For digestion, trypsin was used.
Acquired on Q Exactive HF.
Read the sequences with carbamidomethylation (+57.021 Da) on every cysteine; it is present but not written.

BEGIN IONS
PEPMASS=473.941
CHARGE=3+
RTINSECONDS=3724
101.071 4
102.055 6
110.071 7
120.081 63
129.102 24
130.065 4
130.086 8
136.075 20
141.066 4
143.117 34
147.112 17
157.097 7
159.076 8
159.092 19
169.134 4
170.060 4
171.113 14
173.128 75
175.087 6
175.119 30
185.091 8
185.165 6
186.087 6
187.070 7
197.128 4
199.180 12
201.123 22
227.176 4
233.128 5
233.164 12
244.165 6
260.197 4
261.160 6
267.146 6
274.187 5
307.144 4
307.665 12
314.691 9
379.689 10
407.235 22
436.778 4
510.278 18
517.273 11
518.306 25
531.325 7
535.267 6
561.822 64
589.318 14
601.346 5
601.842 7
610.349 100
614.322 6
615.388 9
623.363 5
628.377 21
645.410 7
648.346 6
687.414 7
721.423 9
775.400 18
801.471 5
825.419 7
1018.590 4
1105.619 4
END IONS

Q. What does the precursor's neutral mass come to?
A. Take the m/z, subtract 1.00728, multiply what remains by 3, and you get 1418.801 Da.

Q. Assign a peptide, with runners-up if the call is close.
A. SLPSYARPIFLR, probability 99%

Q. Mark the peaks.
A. 175.119 (y1) | 645.410 (y5) | 436.778 (y7++) | 518.306 (y8++) | 561.822 (y9++) | 610.349 (y10++) | 407.235 (y10+++) | 201.123 (b2) | 775.400 (b7) | 623.363 (b11++) | 531.325 (y4-NH3) | 628.377 (y5-NH3) | 314.691 (y5-NH3++) | 1018.590 (y8-NH3) | 1105.619 (y9-NH3) | 601.346 (y10-H2O++) | 601.842 (y10-NH3++) | 379.689 (b7-NH3++) | 173.128 (a2) | 157.097 (int. PS-CO) | 185.091 (int. PS) | 233.164 (int. IF-CO) | 261.160 (int. IF) | 120.081 (imm. F) | 136.075 (imm. Y)